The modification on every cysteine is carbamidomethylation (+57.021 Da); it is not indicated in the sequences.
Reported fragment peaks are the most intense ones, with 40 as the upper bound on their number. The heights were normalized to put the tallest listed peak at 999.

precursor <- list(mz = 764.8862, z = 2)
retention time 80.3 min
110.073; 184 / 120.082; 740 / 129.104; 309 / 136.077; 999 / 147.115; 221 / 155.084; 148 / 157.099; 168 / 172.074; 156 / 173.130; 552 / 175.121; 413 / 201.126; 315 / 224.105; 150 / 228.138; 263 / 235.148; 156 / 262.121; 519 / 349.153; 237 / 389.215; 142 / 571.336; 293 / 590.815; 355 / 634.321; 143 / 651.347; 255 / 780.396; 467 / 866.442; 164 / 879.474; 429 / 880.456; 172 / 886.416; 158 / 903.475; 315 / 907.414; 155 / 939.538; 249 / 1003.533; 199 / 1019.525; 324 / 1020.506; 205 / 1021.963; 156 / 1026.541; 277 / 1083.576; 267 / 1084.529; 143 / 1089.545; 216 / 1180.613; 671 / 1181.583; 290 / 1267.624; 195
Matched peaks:
y1: 175.121
y3: 389.215
y5: 651.347
y6: 780.396
y7: 879.474
y8: 1026.541
y9: 1083.576
y10: 1180.613
y10 2+: 590.815
y11: 1267.624
y11 2+: 634.321
b2: 262.121
b3: 349.153
internal-PG: 155.084
immonium F: 120.082
immonium Y: 136.077
Top candidate: FNSPGFVEYVVDR - 99%
Mods: none | Explained intensity: 53% | Cleavages seen: 9 of 12 | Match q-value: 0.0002 | Protein match: 26S proteasome non-ATPase regulatory subunit 5 (PSMD5, Q16401) | Position in protein: 432-444 | Observed mass: 1527.758 Da | Cleavage: one end was not made by the enzyme | Residues whose order the peaks leave open: F1-N2, Y9-V10, V11-D12

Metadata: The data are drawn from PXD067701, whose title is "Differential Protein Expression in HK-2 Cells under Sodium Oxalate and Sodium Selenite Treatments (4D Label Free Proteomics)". Sample species: Homo sapiens. Sample details: strain: HK-2; material: cells. The sample was digested using trypsin. Mass spectrometer Q Exactive, fragmentation HCD.